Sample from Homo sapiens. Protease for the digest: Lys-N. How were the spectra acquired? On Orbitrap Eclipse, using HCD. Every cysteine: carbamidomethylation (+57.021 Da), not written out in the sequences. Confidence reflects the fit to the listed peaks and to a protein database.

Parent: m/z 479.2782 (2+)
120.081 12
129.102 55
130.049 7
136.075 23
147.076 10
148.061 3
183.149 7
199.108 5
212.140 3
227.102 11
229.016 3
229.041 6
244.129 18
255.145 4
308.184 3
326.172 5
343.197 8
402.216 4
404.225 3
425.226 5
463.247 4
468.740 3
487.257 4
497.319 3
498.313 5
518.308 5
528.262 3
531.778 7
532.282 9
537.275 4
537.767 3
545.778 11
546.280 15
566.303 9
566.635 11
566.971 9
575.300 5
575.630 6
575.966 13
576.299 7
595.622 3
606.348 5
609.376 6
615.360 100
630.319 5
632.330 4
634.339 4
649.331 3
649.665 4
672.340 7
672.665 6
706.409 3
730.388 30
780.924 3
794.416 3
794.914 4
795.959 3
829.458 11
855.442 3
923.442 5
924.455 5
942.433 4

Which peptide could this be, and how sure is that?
{"KVDPVFPR": 0.99}

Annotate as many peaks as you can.
ion	m/z
immonium F	120.081
y2-NH3	255.145
y5++	308.184
b3-NH3	326.172
b3	343.197
y3-NH3	402.216
y4	518.308
y5	615.360
y6	730.388
y7	829.458

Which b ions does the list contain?
b3.

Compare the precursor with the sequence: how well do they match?
Theory gives m/z 479.2795; the error is then -2.6 ppm.

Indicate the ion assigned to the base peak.
That's y5 at m/z 615.360, in other words the last 5 residues (PVFPR), charge 1+.